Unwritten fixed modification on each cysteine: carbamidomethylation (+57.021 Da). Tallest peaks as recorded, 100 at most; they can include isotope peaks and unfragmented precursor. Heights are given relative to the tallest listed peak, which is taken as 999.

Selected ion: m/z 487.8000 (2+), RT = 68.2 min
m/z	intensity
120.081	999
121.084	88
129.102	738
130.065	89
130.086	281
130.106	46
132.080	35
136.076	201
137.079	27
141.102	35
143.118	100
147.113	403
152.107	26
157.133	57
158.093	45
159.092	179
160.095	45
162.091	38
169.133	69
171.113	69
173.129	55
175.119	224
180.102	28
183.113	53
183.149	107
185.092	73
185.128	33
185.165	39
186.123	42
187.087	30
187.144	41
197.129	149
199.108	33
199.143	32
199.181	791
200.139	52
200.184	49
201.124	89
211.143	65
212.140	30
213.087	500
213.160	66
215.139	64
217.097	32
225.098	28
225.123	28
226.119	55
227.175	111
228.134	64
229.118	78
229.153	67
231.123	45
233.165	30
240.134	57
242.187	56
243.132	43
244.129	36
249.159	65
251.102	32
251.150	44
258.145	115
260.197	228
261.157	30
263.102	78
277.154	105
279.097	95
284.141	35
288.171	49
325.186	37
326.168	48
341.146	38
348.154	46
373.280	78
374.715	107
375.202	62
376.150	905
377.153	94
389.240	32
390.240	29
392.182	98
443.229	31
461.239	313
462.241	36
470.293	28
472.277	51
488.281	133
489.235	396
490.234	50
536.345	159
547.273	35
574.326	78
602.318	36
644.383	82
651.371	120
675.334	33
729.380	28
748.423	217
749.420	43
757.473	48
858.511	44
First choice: LLPDYLIK
How sure: 0.99
Other possibilities: none
Molecular formula: C48H79N9O12
Calculated monoisotopic mass: 973.5848 Da
Intensity explained: 47%
Bonds covered: 6 of 7
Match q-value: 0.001
Observed mass: 973.585 Da
Order not fixed by the main ion series: none
Annotation:
147.113: y1+
260.197: y2+
373.280: y3+
536.345: y4+
651.371: y5+
748.423: y6+
374.715: y6++
227.175: b2+
602.318: b5+
129.102: y1-H2O+
130.086: y1-NH3+
242.187: y2-H2O+
199.181: a2+
574.326: a5+
326.168: int. LPD
376.150: int. PDY
390.240: int. YLI
392.182: int. DYL
489.235: int. LPDY
136.076: imm. Y
130.106: y1-H2O+ isotope
137.079: imm. Y isotope
200.184: a2+ isotope
377.153: int. PDY isotope
490.234: int. LPDY isotope
749.420: y6+ isotope

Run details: The sample under study is from Treponema denticola ATCC 35405. Recorded for this sample: strain: ATCC 35405. Enzymatic digestion was performed using trypsin. What were the spectra measured on? Q Exactive.